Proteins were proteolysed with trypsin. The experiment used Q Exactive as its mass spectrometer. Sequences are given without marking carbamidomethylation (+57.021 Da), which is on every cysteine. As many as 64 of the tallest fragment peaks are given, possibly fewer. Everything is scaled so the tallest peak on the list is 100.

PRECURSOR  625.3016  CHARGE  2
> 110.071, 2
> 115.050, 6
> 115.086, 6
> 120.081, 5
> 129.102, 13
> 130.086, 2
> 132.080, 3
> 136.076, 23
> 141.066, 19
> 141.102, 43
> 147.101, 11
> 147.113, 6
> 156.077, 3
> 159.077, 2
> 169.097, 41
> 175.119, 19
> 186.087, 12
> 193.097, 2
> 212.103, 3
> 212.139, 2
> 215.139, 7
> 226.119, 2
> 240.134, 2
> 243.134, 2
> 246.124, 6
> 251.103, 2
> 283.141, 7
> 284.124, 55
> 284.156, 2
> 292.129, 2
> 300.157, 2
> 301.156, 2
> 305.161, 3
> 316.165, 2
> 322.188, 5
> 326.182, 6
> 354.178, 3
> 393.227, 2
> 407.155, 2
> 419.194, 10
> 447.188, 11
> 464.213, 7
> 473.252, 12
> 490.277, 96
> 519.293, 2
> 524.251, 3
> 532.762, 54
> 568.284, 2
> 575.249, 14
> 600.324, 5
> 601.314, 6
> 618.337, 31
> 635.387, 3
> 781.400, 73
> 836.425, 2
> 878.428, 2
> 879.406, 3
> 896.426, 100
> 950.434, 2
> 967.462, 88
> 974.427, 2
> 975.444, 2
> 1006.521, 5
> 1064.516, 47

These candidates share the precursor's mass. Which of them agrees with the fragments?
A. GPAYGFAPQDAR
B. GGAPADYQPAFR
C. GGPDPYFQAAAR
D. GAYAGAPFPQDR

Answer: B
Match counts for b and y ions: 2 for A, 15 for B, 4 for C and 2 for D.

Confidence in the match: confident
Matched peaks: 115.050: b2; 120.081: Imm-F; 136.076: Imm-Y; 141.102: AP-CO internal; 169.097: AP internal; 175.119: y1; 186.087: b3; 226.119: QP internal; 240.134: APA internal; 283.141: b4; 284.124: PAD internal; 292.129: YQ internal; 305.161: y2-NH3; 316.165: PAF internal; 322.188: y2; 326.182: a5; 354.178: b5; 393.227: y3; 407.155: DYQ internal; 447.188: PADY internal; 473.252: y4-NH3; 490.277: y4; 524.251: y9-NH3²⁺; 532.762: y9²⁺; 568.284: y10²⁺; 575.249: PADYQ internal; 601.314: y5-NH3; 618.337: y5; 781.400: y6; 879.406: y7-NH3; 896.426: y7; 950.434: y8-NH3; 967.462: y8; 1064.516: y9